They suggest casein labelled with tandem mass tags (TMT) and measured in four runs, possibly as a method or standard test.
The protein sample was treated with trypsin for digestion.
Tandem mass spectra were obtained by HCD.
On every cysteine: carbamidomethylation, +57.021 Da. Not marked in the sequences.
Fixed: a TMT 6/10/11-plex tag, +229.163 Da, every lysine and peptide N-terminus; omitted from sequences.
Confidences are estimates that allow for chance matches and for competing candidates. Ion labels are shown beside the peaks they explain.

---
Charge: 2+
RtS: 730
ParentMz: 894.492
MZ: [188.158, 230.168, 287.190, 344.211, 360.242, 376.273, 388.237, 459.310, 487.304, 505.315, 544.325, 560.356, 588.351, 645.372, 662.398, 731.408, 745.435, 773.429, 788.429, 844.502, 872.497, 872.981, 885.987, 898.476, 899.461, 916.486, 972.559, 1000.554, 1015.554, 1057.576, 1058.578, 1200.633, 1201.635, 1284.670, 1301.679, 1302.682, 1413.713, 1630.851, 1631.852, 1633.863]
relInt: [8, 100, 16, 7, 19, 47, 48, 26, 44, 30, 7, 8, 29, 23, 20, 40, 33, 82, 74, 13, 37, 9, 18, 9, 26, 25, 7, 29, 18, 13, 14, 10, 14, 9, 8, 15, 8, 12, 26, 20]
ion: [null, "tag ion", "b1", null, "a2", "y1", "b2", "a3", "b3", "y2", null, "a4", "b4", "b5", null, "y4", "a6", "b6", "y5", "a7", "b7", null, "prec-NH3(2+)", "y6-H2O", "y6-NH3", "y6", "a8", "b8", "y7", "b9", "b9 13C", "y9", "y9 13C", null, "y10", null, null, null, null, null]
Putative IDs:
* GTVTGQVQGPEEK: 99%
PTMs: only the fixed ones
Observed mass: 1786.969 Da
Residues whose order the peaks leave open: P10-E11